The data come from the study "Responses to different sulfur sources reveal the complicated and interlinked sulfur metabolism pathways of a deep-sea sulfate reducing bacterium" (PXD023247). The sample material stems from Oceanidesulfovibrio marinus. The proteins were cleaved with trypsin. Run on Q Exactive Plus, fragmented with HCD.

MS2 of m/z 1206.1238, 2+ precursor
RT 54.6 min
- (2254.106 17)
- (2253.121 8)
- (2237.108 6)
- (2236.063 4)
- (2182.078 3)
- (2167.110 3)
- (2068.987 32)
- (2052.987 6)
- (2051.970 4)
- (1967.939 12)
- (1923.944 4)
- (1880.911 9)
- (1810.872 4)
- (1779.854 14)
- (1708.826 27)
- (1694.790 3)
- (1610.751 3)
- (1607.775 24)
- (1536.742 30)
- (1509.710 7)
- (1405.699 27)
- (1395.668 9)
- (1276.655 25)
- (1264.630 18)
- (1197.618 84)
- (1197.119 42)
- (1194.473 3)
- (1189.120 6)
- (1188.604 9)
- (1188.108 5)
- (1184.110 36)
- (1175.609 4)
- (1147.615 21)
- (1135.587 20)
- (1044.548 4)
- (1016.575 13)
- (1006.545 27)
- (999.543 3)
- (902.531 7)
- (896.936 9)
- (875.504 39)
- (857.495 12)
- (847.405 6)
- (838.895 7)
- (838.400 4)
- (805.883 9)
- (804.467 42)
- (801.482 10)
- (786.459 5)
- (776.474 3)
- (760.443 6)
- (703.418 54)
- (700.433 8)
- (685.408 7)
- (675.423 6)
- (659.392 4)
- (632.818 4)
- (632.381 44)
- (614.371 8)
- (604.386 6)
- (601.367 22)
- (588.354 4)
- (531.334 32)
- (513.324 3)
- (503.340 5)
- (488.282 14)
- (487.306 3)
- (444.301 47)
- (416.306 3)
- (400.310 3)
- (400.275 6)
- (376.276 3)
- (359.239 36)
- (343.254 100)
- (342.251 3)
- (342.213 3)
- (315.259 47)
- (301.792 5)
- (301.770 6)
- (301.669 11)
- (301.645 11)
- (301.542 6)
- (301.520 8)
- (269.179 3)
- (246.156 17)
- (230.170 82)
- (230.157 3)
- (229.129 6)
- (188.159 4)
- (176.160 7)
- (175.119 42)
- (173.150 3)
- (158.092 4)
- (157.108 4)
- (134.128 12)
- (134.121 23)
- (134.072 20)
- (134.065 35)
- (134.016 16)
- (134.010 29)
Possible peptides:
* (tmt)-ITSTATAMEEMNTTVLEIAR (99%)
Monoisotopic mass: 2410.2287 Da; Precursor mass error: +1.8 ppm; Cleavages seen: 19 of 19; Order not fixed by the main ion series: none
Matched peaks: {"157.108": "y1-18", "158.092": "y1-17", "175.119": "y1", "229.129": "y2-17", "230.170": "cleaved tag", "246.156": "y2", "315.259": "a1", "342.213": "y3-17", "343.254": "b1", "359.239": "y3", "416.306": "a2", "444.301": "b2", "488.282": "y4", "503.340": "a3", "513.324": "b3-18", "531.334": "b3", "601.367": "y5", "604.386": "a4", "614.371": "b4-18", "632.381": "b4", "675.423": "a5", "685.408": "b5-18", "700.433": "y6", "703.418": "b5", "776.474": "a6", "786.459": "b6-18", "801.482": "y7", "804.467": "b6", "857.495": "b7-18", "875.504": "b7", "902.531": "y8", "999.543": "y9-17", "1006.545": "b8", "1016.575": "y9", "1135.587": "b9", "1147.615": "y10", "1197.119": "precursor-18^2", "1197.618": "precursor-17^2", "1264.630": "b10", "1276.655": "y11", "1395.668": "b11", "1405.699": "y12", "1509.710": "b12", "1536.742": "y13", "1607.775": "y14", "1610.751": "b13", "1694.790": "b14-17", "1708.826": "y15", "1779.854": "y16", "1810.872": "b15", "1880.911": "y17", "1923.944": "b16", "1967.939": "y18", "2051.970": "y19-17", "2052.987": "b17", "2068.987": "y19", "2237.108": "b19"}